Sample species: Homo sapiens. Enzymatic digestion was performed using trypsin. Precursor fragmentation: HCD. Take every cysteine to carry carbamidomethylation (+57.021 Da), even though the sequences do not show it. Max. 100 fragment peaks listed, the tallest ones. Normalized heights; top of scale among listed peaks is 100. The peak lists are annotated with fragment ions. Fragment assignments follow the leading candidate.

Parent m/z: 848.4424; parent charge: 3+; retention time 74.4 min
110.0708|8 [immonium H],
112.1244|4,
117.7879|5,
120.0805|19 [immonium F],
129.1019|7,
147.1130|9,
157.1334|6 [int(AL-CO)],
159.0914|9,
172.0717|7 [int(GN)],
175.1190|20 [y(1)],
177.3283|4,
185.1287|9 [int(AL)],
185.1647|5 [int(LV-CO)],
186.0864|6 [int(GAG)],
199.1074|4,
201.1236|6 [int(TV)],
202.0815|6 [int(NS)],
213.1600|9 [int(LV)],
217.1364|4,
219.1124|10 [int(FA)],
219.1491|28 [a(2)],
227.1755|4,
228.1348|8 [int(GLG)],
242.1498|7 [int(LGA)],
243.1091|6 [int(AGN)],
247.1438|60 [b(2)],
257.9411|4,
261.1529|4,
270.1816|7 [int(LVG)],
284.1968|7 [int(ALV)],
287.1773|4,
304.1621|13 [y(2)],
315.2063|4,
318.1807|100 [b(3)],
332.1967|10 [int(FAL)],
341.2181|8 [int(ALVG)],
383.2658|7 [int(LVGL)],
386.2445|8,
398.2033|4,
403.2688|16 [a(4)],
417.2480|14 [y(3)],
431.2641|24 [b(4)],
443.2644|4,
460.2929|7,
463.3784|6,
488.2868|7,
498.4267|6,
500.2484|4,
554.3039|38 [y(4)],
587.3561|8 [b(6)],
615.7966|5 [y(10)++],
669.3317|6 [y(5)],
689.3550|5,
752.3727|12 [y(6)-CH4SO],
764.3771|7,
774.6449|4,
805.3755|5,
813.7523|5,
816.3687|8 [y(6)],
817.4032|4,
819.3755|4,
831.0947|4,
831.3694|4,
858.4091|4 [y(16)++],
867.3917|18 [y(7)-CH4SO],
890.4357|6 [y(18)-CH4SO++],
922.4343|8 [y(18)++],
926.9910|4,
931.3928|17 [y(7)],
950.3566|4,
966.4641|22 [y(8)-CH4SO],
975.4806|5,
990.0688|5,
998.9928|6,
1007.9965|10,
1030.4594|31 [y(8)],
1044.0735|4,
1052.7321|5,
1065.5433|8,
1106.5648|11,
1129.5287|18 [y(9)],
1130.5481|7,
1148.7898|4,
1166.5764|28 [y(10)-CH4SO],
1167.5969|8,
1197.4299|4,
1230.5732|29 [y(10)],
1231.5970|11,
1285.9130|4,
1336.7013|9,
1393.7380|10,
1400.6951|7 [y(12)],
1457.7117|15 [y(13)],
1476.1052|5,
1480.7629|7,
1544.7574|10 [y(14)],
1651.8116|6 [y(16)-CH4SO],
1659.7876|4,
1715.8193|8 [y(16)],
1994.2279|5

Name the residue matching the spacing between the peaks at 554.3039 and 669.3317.
Taking the difference yields 115.0278, in agreement with aspartate (D), residue mass 115.0269.

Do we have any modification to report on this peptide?
Yes. Modification(s): oxidation on M20.

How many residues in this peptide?
25 residues long.

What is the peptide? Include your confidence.
- VFALVGLGAGNSGGLTVVDM(+15.99)DHIER	high, 90%

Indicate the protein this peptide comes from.
Ubiquitin-like modifier-activating enzyme 7 (UBA7, P41226), residues 450 to 474.

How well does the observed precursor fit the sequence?
m/z calculated: 848.4356. Resulting error: +8.0 ppm.

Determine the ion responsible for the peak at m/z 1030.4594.
The peak at m/z 1030.4594 is y(8): the last 8 residues (VDMDHIER), charge 1+.